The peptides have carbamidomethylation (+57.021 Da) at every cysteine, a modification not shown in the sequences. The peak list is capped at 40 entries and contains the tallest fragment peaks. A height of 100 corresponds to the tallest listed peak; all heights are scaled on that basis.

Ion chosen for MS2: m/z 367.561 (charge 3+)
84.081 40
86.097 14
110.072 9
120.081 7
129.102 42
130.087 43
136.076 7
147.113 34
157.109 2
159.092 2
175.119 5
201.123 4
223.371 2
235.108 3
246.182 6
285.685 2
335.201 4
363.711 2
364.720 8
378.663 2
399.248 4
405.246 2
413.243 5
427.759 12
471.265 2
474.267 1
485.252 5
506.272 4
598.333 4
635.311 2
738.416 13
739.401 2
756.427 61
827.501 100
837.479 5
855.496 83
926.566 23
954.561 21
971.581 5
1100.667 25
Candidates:
1. RRVWASVVK | confident, 99%
PTMs: none | Monoisotopic mass: 1099.6614 Da | Share of listed intensity explained: 82% | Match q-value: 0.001 | Organism: Verticillium dahliae | Stretches of unproven order: V3-A5
Fragment ions:
84.08: imm. K-NH3
129.10: y1-H2O
130.09: y1-NH3
147.11: y1
157.11: b2++
159.09: imm. W
246.18: y2
335.20: b5++
738.42: b6-H2O
739.40: b6-NH3
756.43: b6
827.50: a7
837.48: b7-H2O
855.50: b7
926.57: y8-H2O
954.56: b8
1100.67: prec

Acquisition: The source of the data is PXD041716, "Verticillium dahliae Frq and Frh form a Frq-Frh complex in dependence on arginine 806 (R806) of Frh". The sample derives from Verticillium dahliae JR2. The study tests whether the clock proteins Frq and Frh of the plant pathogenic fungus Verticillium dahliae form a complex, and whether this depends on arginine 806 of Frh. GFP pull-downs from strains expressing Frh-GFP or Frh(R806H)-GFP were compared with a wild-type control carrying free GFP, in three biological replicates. Experimental condition: strain: JR2; material: mycelium; medium: simulated xylem medium; time: 2 days; extract: GFP pull-down eluate. Proteolysis: trypsin. Measurements were performed with Q Exactive HF as the instrument. Charge deconvolution was applied to those fragments whose charge was readable.